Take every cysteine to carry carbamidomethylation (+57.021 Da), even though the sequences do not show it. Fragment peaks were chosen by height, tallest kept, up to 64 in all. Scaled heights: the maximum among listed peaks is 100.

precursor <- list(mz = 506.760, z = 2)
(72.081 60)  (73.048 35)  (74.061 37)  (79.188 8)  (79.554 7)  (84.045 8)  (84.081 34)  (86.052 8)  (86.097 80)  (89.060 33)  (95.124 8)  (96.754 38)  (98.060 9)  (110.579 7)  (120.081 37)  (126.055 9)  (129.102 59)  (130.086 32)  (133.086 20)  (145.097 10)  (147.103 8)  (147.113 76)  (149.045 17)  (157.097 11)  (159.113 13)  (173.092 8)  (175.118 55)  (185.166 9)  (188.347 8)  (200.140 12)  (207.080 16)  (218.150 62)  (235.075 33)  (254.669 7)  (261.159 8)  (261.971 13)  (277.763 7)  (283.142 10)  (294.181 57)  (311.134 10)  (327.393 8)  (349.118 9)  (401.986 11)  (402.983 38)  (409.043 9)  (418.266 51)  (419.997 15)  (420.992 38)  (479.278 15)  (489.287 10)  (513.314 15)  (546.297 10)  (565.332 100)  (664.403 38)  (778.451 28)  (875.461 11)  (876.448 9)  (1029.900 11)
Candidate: M[Oxidation]SNVFTVAK (confidence 0.99)
Modifications: oxidation on M1
Elemental formula: C44H73N11O14S
Calculated mass: 1011.5059 Da
Matched intensity: 49%
Cleavages seen: 6 of 8
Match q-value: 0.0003
Protein: AP complex subunit beta (TRIADDRAFT_57237, B3RYW3)
Observed mass: 1011.505 Da
Stretches of unproven order: M1-S2, T6-V7
Assigned peaks:
565.332,y_5
147.113,y_1
218.150,y_2
72.081,immonium V
129.102,y_1-H2O
418.266,y_4
664.403,y_6
120.081,immonium F
74.061,immonium T
84.081,immonium K-NH3
235.075,b_2
130.086,y_1-NH3
778.451,y_7
207.080,a_2
200.140,y_2-H2O
349.118,b_3

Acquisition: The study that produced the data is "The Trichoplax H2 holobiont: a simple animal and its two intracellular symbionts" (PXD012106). The origin of the sample is Trichoplax sp. H2. Conditions of this sample: material: whole animals. Peptides were produced with trypsin as the protease. Instrument: Q Exactive, HCD.